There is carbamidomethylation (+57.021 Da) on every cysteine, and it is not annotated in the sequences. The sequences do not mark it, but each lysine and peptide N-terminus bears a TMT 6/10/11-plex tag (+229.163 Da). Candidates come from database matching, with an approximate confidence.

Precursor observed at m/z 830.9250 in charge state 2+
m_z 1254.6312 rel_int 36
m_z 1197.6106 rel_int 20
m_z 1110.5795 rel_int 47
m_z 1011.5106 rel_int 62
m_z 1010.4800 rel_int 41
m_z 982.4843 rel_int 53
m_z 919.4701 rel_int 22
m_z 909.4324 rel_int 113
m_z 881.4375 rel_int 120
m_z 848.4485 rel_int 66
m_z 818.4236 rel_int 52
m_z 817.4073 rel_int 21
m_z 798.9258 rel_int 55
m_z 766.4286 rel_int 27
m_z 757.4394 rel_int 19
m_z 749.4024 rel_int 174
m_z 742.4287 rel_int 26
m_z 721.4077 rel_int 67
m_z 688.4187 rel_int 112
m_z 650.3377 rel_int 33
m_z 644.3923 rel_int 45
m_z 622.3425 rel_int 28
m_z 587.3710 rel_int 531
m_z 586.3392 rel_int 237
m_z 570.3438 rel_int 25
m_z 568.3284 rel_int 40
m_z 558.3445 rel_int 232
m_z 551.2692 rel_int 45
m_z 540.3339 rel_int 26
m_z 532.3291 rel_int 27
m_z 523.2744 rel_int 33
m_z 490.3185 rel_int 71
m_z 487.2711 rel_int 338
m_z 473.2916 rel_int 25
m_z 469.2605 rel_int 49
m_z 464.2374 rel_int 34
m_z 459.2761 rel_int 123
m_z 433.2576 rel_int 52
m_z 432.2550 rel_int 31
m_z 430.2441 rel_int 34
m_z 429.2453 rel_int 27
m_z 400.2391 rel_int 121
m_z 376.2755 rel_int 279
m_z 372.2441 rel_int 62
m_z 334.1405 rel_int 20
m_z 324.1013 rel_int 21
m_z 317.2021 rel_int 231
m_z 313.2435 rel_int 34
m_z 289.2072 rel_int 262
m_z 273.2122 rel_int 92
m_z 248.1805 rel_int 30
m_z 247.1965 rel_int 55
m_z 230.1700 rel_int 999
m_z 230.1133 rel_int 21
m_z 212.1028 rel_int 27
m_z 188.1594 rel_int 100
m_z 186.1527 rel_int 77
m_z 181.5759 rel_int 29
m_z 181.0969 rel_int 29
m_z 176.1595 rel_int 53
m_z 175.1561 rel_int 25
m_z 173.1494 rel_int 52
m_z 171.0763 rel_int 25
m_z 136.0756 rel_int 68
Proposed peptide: SM(ox)SVYCTPNK, 0.99
Calculated mass: 1659.8366 Da | Error: -0.7 ppm | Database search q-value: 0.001 | Source protein: Sarcoplasmic/endoplasmic reticulum calcium ATPase 2 (Atp2a2, O55143) | Protein positions: 493-502 | Organism: Mus musculus
Fragment ions:
Y immonium: 136.0756
tag ion: 230.1700
a1: 289.2072
b1: 317.2021
int(M(ox)SV): 334.1405
y1: 376.2755
b2-CH4SO: 400.2391
b2: 464.2374
y2-NH3: 473.2916
b3-CH4SO: 487.2711
y2: 490.3185
a3: 523.2744
b3: 551.2692
y3-NH3: 570.3438
b4-CH4SO: 586.3392
y3: 587.3710
a4: 622.3425
b4: 650.3377
y4: 688.4187
b5-CH4SO: 749.4024
p-CH4SO++: 798.9258
y5: 848.4485
b6-CH4SO: 909.4324
b7-CH4SO: 1010.4800
y6: 1011.5106
y7: 1110.5795
y8: 1197.6106

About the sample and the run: Organism(s): Mus musculus. Sample conditions: strain: C57BL/6J background; material: hippocampus; time: postnatal day 20; extract: total proteome (phospho-enrichment flow-through), high-pH reversed-phase fraction; tmt mix: 5 control and 5 Ndr1/2 double knockout hippocampi; fraction: high-pH fraction 4. Proteins were digested with trypsin. Fragmentation: HCD; instrument: Orbitrap Eclipse.